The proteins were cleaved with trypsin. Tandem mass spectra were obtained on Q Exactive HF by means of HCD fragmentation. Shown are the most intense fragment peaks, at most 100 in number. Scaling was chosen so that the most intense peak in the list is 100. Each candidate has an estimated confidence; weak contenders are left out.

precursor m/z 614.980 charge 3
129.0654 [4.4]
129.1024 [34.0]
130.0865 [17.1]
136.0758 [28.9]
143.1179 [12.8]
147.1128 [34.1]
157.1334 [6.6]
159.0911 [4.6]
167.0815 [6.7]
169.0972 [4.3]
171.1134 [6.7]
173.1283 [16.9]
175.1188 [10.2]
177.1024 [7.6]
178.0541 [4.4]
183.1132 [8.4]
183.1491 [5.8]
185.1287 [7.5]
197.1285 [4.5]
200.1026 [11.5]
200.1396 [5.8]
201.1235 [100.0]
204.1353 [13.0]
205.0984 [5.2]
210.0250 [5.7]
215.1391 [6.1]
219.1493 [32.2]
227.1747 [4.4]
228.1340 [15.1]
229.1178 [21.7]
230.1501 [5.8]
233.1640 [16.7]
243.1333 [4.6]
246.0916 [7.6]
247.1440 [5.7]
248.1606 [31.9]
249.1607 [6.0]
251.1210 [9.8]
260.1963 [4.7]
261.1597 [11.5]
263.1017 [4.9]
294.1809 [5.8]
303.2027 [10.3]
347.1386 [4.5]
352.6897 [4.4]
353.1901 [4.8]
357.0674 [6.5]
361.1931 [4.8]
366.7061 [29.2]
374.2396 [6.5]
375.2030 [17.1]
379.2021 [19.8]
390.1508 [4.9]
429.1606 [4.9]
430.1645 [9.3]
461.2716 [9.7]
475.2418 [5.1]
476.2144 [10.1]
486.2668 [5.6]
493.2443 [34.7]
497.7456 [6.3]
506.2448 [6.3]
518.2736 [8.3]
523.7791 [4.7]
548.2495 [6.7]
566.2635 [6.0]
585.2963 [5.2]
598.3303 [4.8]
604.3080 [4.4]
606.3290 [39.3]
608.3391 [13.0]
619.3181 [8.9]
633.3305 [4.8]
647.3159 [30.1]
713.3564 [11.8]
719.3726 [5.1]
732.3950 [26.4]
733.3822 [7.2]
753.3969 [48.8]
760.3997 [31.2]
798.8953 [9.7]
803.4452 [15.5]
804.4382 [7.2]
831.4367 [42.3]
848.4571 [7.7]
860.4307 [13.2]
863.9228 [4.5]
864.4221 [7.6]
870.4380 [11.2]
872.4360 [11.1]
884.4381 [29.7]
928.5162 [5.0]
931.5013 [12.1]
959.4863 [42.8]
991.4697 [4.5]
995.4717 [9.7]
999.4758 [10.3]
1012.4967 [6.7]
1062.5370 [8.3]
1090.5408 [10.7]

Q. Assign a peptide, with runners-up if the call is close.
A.
1) VFDREIAQMFLNMTK (very high)

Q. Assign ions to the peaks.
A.
y6 753.40
b7 831.44
y5 606.33
y4 493.24
y1 147.11
y1-H2O 129.10
a2 219.15
y2 248.16
b6 760.40
b5 647.32
y7 884.44
y3 379.20
internal FLN 375.20
y1-NH3 130.09
internal FL-CO 233.16
a7 803.45
internal LN 228.13
internal AQ 200.10
internal FL 261.16
y14^2 872.44
b9 1090.54
y4-NH3 476.21
y8-NH3 995.47
y13^2 798.90
a5 619.32
b4 518.27
a9 1062.54
y14-NH3^2 iso1 864.42
internal NM 246.09
internal IA 185.13
internal FDRE 548.25
y8 1012.50
internal IA-CO 157.13
internal MFLN 506.24
y8-H2O^2 497.75
internal EI-CO 215.14
internal LN-CO 200.14
y2-H2O 230.15
b2 247.14
internal FD 263.10
y3-H2O 361.19
internal EI 243.13
internal NMT 347.14
y14-NH3^2 863.92

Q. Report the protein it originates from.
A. DNA topoisomerase 3-beta-1 (TOP3B, O95985), residues 264 to 278.

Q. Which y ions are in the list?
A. y1, y2, y3, y4, y5, y6, y7, y8, y13 and y14.

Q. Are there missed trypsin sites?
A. Yes, 1: after R4.

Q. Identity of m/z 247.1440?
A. For m/z 247.1440, the assignment is b2: the first 2 residues (VF), charge 1+.